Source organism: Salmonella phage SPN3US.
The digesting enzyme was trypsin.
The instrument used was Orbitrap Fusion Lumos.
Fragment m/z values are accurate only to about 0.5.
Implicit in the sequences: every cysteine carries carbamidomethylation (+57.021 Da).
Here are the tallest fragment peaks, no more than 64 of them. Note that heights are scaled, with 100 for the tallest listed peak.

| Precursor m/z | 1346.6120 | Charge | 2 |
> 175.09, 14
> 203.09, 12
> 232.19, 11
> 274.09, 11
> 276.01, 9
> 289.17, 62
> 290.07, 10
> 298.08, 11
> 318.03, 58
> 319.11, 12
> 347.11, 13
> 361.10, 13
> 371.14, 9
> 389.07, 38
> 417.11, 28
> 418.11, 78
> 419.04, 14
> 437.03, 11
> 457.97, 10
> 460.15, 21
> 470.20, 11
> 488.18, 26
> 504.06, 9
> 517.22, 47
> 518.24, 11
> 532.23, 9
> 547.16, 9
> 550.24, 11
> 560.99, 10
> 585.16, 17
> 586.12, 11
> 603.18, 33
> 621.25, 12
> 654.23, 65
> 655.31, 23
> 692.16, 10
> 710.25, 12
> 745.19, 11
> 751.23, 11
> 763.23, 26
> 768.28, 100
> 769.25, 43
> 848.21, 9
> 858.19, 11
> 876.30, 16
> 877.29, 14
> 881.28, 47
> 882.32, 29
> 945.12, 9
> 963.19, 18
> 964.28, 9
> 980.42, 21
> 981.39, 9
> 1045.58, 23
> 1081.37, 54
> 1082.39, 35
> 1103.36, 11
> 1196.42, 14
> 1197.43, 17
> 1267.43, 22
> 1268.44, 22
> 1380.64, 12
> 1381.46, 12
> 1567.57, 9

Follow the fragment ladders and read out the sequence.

The precursor m/z of 1346.6120 at charge 2+ translates to a neutral mass of 2691.209 Da.

y series | from C-terminus | start H2O + H+ (19.018):
y1 175.09: +156.07 = R
y2 232.19: +57.10 = G
y3 289.17: +56.98 = G
y4 418.11: +128.94 = E
y5 517.22: +99.11 = V
y6 654.23: +137.01 = H
y7 768.28: +114.05 = N
y8 881.28: +113.00 = L/I
y9 980.42: +99.14 = V
y10 1081.37: +100.95 = T
y11 1196.42: +115.05 = D
y12 1267.43: +71.01 = A
y13 1380.64: +113.21 = L/I
MH+ - last y ion: 1311.58 = a gap that this step does not resolve

The b-ion series, read from the N-terminus, with a start of 1.007 (one proton):
b2 203.09: +202.08 = a gap that could be A + M, or D + S, or T + T
b3 318.03: +114.94 = D
b4 417.11: +99.08 = V
b5 488.18: +71.07 = A
b6 603.18: +115.00 = D
b7 763.23: +160.05 = C(+57.02)
b8 876.30: +113.07 = L/I
b9 963.19: +86.89 = S
b11 1197.43: +234.24 = a gap that could be A + Y, or F + S, or H + P, or M(+15.99) + S

Joining the ladders at b 1197.43 and y 1380.64: 115.15 = D

Combined: [202.08]DVADCLS[234.24]DLADTVLNHVEGGR. These steps give only the mass of each gap. Mass does not tell L from I, so L stands for either.

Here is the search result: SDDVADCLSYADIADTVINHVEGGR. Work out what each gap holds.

The gap of 202.08 is SD, calculated 202.059.
The gap of 234.24 is YA, calculated 234.100.
Calculated mass 2691.208 Da; observed 2691.209 Da.

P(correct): 99%
Matched peaks:
768.28: y7
418.11: y4
654.23: y6
289.17: y3
318.03: b3
1081.37: y10
881.28: y8
517.22: y5
769.25: y7 isotope
389.07: a4
1082.39: y10 isotope
603.18: b6
882.32: y8 isotope
417.11: b4
488.18: b5
763.23: b7
655.31: y6 isotope
1045.58: y19^2+
1267.43: y12
1268.44: y12 isotope
460.15: a5
980.42: y9
963.19: b9
585.16: b6-18
1197.43: b11
876.30: b8
419.04: y4 isotope
1196.42: y11
175.09: y1
1380.64: y13
203.09: b2
1381.46: y13 isotope
232.19: y2
751.23: y7-17
518.24: y5 isotope
470.20: b5-18
858.19: b8-18
745.19: b7-18
981.39: y9 isotope
964.28: b9 isotope
848.21: a8